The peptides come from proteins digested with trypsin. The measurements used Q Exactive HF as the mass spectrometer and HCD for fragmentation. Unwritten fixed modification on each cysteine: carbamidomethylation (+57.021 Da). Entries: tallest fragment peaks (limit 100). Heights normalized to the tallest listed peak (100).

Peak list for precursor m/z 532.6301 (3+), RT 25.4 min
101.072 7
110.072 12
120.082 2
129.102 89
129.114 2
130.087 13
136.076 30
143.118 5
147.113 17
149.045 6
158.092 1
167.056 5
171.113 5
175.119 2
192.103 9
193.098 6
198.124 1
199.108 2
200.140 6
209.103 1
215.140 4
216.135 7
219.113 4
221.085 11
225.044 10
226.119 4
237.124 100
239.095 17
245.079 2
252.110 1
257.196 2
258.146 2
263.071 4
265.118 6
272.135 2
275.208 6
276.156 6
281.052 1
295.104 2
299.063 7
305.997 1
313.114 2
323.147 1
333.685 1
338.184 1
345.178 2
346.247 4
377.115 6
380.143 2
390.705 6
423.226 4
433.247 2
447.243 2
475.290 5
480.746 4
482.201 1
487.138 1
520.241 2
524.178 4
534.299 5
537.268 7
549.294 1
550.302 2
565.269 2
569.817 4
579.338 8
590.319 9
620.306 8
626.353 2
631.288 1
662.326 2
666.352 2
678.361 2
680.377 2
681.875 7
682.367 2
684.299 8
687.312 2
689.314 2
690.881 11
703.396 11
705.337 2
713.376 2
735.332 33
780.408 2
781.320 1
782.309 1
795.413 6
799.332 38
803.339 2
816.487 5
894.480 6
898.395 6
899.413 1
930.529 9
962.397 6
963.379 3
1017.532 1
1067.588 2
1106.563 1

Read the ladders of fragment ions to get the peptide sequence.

The neutral mass is 1594.868 Da for the 3+ precursor at m/z 532.6301.

Start at 19.018 (water plus a proton) and follow the y series from the C-terminus:
y1 147.113: +128.095 = K
y2 275.208: +128.095 = K
y3 346.247: +71.039 = A
y4 475.290: +129.043 = E
y5 590.319: +115.029 = D
y6 703.396: +113.077 = L/I
y7 816.487: +113.091 = L/I
y8 930.529: +114.042 = N
y9 1067.588: +137.059 = H
Last y ion to MH+: 528.29 = a stretch that the mass alone does not identify

b ladder, starting at 1.007 for a proton, read from the N-terminus:
b2 216.135: +215.128 = a gap that fits K + S (order open)
b3 345.178: +129.043 = E
b ion 666.352: +321.174 = a stretch that the mass alone does not identify
b ion 780.408: +114.056 = N

b 345.178 plus y 1067.588 differs from the neutral mass plus two protons by 184.12 = a gap that fits A + L/I (order open)

These singly charged ions give only part of the sequence: [215.128]E[184.12]HNLLDEAKK. Leu and Ile weigh the same, so both are written L.

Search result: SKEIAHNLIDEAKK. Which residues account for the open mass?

SK accounts for the 215.128 gap (calc. 215.127).
IA accounts for the 184.12 gap (calc. 184.121).
Its calculated mass is 1594.868 Da, and the precursor gives 1594.868.

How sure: confident
Assigned peaks: 110.072: Imm-H, 129.102: y1-H2O+, 130.087: y1-NH3+, 147.113: y1+, 198.124: b2-H2O+, 199.108: b2-NH3+, 216.135: b2+, 257.196: y2-H2O+, 275.208: y2+, 323.147: int. AHN, 333.685: b6++, 345.178: b3+, 346.247: y3+, 390.705: b7++, 447.243: b8++, 475.290: y4+, 534.299: y9++, 569.817: y10++, 590.319: y5+, 626.353: y11++, 666.352: b6+, 681.875: y12-H2O++, 682.367: y12-NH3++, 690.881: y12++, 703.396: y6+, 780.408: b7+, 816.487: y7+, 930.529: y8+, 1067.588: y9+
Probable second peptide in the scan: TYDM[Oxidation]NFEK/2 at m/z 532.22, with 265.118: b2+, 276.156: y2+, 423.226: y3+, 537.268: y4+, 799.332: y6+, 962.397: y7+